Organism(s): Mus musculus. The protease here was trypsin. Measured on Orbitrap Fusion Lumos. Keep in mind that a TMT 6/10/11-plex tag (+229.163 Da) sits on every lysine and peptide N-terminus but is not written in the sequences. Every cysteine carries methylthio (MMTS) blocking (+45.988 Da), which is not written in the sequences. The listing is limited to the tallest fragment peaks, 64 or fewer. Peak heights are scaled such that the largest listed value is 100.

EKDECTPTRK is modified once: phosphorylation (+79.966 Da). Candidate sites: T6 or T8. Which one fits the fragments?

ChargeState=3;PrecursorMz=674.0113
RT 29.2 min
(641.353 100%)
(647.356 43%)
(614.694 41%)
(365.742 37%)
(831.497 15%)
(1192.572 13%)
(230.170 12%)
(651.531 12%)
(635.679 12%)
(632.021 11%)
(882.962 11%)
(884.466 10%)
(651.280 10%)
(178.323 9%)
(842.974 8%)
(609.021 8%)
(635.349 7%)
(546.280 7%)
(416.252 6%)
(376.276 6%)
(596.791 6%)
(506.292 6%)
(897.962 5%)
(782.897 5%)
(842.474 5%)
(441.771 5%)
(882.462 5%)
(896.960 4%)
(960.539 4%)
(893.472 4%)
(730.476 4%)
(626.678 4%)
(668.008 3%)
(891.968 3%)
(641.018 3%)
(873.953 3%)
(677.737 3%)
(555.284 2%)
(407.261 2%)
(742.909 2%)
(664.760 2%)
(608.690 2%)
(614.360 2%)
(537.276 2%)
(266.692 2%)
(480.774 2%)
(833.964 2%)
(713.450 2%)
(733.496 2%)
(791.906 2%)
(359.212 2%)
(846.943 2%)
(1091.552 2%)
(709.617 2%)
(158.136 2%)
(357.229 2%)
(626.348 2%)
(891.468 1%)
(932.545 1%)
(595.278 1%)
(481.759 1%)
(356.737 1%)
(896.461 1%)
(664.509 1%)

T6 is the modified position, so the peptide reads EKDECT(ph)PTRK. When tested against y4++ at 365.742 and y4 at 730.476, the placement at T6 holds and the placement at T8 does not.

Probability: 0.99
Ion assignments: 376.276: y1, 266.692: y2++, 730.476: y4, 365.742: y4++, 359.212: b1, 831.497: b3, 416.252: b3++, 960.539: b4, 480.774: b4++, 713.450: y4-NH3, 356.737: y4-H2O++, 357.229: y4-NH3++, 893.472: y5-H2O, 407.261: y5-H3PO4++, 481.759: y6-H3PO4++, 1091.552: y7-H3PO4, 546.280: y7-H3PO4++, 1192.572: b6-H3PO4, 596.791: b6-H3PO4++, 932.545: a4, 641.353: parent-H3PO4+++, 668.008: parent-H2O+++, 230.170: cleaved tag